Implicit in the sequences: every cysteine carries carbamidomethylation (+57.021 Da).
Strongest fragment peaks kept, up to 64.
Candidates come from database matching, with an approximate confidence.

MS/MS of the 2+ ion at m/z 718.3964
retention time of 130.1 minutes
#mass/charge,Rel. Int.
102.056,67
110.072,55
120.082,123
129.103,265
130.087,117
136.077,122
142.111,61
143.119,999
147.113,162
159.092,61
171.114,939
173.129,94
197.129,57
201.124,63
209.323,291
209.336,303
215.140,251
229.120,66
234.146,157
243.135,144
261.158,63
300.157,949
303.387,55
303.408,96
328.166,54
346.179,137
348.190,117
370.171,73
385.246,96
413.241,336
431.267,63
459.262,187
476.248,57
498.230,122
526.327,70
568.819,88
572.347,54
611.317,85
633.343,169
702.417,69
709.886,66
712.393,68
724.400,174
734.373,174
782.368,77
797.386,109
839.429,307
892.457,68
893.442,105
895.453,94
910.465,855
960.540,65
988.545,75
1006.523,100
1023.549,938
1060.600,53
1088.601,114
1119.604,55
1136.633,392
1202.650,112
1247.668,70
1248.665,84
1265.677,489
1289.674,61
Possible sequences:
  AVEILADIIQNSK with a sodium ion in place of a proton (+21.982 Da) (unlocalised), very likely
Neutral mass: 1434.778 Da
Assigned peaks:
143.12: a2
300.16: b3
171.11: b2
1023.55: y9
910.47: y8
1265.68: y11
1136.63: y10
413.24: b4
839.43: y7
129.10: y1-H2O
215.14: int(EI-CO)
734.37: b7
633.34: y11++
147.11: y1
234.15: y2
243.14: int(EI)
348.19: y3
130.09: y1-NH3
1088.60: b10
1202.65: b11
893.44: y8-NH3
1006.52: y9-NH3
385.25: a4
568.82: y10++
1248.67: y11-H2O M+1
526.33: b5
1247.67: y11-H2O
702.42: y6
892.46: y8-H2O
102.06: imm(E)
229.12: int(VE)
709.89: parent-NH3++
960.54: b9
201.12: int(VE-CO)
1289.67: b12
476.25: y4
1119.60: y10-NH3
1060.60: a10

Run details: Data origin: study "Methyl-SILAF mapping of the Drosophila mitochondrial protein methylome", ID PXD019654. Origin (species): Drosophila melanogaster. Enzymatic digestion was performed using trypsin. For these spectra the fragmentation method was HCD.